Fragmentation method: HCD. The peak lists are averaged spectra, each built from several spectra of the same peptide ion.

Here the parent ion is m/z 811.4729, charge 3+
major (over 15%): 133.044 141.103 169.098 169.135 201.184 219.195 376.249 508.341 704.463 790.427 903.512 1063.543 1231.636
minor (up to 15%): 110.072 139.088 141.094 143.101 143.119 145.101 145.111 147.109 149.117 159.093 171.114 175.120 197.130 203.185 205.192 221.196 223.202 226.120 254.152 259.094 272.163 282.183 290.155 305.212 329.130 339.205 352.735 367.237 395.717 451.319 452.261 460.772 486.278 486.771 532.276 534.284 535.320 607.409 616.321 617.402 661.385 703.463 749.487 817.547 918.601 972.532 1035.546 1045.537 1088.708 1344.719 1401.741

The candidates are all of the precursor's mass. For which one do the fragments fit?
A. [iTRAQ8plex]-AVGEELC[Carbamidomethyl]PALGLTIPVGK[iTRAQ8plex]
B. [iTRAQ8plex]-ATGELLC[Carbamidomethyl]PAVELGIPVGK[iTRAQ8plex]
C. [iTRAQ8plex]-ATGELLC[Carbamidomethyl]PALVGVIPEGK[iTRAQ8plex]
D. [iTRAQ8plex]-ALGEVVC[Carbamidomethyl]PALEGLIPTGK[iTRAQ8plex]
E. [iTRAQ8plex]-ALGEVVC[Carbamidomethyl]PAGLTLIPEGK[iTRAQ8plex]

A
Matches (b and y ions) = 16 for A, 7 for B, 3 for C, 4 for D and 4 for E.

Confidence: 0.99
What each peak is:
- 133.04: imm(C(cam))
- 141.10: int. PA-28
- 143.12: int. LG-28
- 169.10: int. PA
- 169.14: int. PV-28
- 171.11: int. LG
- 197.13: int. PV
- 254.15: int. PVG
- 259.09: int. EE
- 272.16: int. GLT
- 282.18: int. PAL
- 305.21: intact tag
- 329.13: int. C[Carbamidomethyl]PA
- 339.21: int. PALG
- 352.74: y4(2+)
- 367.24: int. IPVG
- 376.25: b1
- 451.32: y1
- 508.34: y2
- 607.41: y3
- 661.39: b4
- 704.46: y4
- 790.43: b5
- 817.55: y5
- 903.51: b6
- 918.60: y6
- 1035.55: a7
- 1045.54: b7-18
- 1063.54: b7
- 1088.71: y8
- 1231.64: b9
- 1344.72: b10
- 1401.74: b11